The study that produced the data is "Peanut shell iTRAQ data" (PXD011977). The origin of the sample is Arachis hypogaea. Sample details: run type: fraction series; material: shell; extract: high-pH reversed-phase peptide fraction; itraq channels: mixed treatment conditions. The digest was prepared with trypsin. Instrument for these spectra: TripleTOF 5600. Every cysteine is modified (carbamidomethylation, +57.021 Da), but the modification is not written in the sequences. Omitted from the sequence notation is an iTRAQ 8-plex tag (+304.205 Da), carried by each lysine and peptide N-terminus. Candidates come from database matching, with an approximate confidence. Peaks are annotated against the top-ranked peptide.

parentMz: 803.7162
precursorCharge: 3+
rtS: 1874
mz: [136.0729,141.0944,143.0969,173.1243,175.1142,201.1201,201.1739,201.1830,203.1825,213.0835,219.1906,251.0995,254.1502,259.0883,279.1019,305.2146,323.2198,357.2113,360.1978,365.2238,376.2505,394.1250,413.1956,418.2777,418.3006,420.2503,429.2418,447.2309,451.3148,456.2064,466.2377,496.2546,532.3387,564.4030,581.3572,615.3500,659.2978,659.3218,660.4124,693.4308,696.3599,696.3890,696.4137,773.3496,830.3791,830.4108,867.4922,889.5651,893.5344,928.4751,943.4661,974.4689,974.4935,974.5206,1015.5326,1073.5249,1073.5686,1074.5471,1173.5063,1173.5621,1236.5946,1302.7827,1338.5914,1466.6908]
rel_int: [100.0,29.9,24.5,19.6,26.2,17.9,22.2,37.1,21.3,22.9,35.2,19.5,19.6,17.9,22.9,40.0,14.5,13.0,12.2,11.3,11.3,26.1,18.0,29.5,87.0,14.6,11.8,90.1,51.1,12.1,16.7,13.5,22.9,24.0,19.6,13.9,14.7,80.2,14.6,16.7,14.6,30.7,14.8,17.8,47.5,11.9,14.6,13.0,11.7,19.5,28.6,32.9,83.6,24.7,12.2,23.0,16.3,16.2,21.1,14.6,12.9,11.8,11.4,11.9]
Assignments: 360.20 y3, 447.23 y4, 659.32 y6, 773.35 y7, 830.38 y8, 943.47 y9, 1173.51 y11, 418.30 b1, 581.36 b2, 696.39 b3, 974.47 b5, 1073.52 b6, 1236.59 b7, 1466.69 b9, 394.13 int(DYD), 136.07 Imm-Y, 305.21 cleaved tag
Sequence: IYDYDVYN[Deamidated]DLGNPDSNAR
Conf.: moderate, 80%
Also possible: IYDYDVYNDLGNPDSNAR as its M+1 isotope - very low, 15%
Either deamidation, or the instrument picked a heavier isotope.
Precursor neutral mass: 2408.127 Da